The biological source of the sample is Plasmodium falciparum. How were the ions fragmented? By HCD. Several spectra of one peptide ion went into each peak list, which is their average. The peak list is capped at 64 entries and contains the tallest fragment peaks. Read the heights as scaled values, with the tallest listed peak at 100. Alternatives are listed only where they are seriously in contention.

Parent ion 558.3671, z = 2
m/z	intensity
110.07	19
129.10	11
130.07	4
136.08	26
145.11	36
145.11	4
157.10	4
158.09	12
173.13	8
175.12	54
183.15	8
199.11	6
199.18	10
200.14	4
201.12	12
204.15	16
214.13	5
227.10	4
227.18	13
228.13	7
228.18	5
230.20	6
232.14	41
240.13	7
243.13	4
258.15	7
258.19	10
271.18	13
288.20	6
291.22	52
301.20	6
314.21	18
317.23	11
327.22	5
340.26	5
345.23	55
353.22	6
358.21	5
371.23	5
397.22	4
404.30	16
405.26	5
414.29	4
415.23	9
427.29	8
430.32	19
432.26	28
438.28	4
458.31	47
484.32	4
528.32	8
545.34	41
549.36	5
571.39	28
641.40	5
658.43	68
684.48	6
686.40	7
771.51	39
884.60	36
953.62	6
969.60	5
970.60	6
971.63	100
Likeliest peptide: (itraq4)-SLILLGSLR
Estimated confidence: 0.99
Other contenders: -
Modifications: an iTRAQ 4-plex tag on the N-terminus
Molecular formula: C48[13C]3H94N13[15N]O13
Monoisotopic mass: 1114.7196 Da
Bond coverage: 7 of 8
Peak identities: 175.12 -> y1 | 288.20 -> y2 | 432.26 -> y4 | 545.34 -> y5 | 658.43 -> y6 | 771.51 -> y7 | 884.60 -> y8 | 232.14 -> b1 | 345.23 -> b2 | 458.31 -> b3 | 571.39 -> b4 | 684.48 -> b5 | 158.09 -> y1-NH3 | 271.18 -> y2-NH3 | 358.21 -> y3-NH3 | 415.23 -> y4-NH3 | 528.32 -> y5-NH3 | 641.40 -> y6-NH3 | 327.22 -> b2-H2O | 204.15 -> a1 | 317.23 -> a2 | 430.32 -> a3 | 549.36 -> parent-H2O++ | 173.13 -> SL-CO internal | 199.18 -> LI-CO internal | 201.12 -> SL internal | 227.18 -> LI internal | 240.13 -> LGS-H2O internal | 258.15 -> LGS internal | 340.26 -> LIL internal | 371.23 -> LLGS internal | 145.11 -> whole tag | 228.18 -> LI internal M+1